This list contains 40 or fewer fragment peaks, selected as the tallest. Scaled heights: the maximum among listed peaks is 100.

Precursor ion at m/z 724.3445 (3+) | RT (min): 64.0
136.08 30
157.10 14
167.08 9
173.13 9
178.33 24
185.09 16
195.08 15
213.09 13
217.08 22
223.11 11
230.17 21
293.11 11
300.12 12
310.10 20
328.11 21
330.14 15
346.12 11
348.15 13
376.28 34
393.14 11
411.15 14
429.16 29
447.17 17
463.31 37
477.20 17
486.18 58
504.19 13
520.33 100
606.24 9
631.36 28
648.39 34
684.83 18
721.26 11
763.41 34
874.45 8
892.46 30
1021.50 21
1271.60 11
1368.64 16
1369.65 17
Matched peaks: y1 376.28; y2 463.31; y3 520.33; y4 648.39; y5 763.41; y6 892.46; y7 1021.50; y9 1271.60; y10 1368.64; y10 2+ 684.83; b3 346.12; b4 447.17; b5 504.19; y4-NH3 631.36; y6-H2O 874.45; b2-H2O 213.09; b3-H2O 328.11; b4-H2O 429.16; b5-H2O 486.18; internal GV 157.10; internal PS-H2O 167.08; internal PS 185.09; internal TD 217.08; internal YE 293.11; internal PSY-H2O 330.14; internal PSY 348.15; internal PSYE 477.20; internal PSYEE 606.24; internal PSYEED 721.26; immonium Y 136.08; intact tag 230.17; y10 isotope 1369.65
Hits:
* (+42.01)-STDTGVSLPSYEEDQGSK(+229.16) | firm
PTMs: acetylation on the N-terminus and a TMT 6/10/11-plex tag on K18
Error: +0.0 ppm
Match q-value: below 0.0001
Protein: HIG1 domain family member 1A, mitochondrial (HIGD1A, Q9Y241)
Protein positions: 2-19
Observed mass: 2170.012 Da
Order taken from the database: S1-D3, V6-L8, S10-Y11

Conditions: Sample source (organism): Homo sapiens. Recorded for this sample: material: cultured cells. Digestion protease: trypsin. Spectra were acquired by HCD fragmentation; the instrument was Orbitrap Fusion Lumos.